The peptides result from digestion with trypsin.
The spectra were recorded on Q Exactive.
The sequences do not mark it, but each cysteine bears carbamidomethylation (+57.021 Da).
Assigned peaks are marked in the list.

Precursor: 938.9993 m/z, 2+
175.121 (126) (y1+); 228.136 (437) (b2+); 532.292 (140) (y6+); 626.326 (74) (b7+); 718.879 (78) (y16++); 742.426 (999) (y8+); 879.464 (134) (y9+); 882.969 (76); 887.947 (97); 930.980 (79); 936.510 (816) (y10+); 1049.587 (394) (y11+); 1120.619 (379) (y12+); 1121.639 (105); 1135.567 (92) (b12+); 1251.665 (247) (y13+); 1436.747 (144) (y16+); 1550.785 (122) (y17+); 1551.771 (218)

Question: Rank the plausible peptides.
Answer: INVNGGAMAIGHPLGATGAR (firm)

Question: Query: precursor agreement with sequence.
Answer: From the calculated m/z, 938.9942, an error of +5.5 ppm follows.